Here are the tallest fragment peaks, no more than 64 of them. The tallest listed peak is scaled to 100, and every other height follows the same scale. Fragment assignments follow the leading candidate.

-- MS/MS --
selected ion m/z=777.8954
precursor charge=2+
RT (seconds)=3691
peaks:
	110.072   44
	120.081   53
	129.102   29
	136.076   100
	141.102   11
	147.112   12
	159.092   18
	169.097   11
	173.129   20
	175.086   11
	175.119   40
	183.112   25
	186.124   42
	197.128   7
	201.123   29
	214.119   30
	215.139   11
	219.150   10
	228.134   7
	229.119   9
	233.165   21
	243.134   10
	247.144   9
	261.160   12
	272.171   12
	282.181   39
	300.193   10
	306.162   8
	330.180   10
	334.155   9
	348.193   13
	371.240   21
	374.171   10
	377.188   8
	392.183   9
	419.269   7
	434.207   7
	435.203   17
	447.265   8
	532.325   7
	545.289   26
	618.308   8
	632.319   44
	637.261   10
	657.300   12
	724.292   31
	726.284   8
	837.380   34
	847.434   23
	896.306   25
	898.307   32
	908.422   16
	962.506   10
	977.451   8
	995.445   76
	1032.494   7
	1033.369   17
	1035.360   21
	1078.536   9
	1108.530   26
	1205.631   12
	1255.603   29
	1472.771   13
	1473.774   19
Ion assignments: y1 = 175.119, y3 = 435.203, y5 = 637.261, y6 = 724.292, y7 = 837.380, y8 = 908.422, y9 = 995.445, y10 = 1108.530, y11 = 1255.603, b2 = 201.123, b3 = 300.193, b4 = 447.265, y9-H2O = 977.451, b2-H2O = 183.112, b3-H2O = 282.181, a2 = 173.129, a4 = 419.269, TVF-H2O internal = 330.180, TVF internal = 348.193, immonium F = 120.081
Assignment: VTVFISAISSDMER
Estimated confidence: firm, 99%
Mods: none | Precursor error: +0.2 ppm | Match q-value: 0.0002 | Protein: SH3 domain-binding glutamic acid-rich-like protein (RRG08_016437, A0AAE0Y995) | Measured neutral mass: 1553.776 Da

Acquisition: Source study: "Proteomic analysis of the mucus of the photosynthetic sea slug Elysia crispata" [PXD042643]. This one is from Elysia crispata. Conditions of this sample: material: mucus; time: adult. Cleavage enzyme: trypsin. Run on Q Exactive, fragmented with HCD.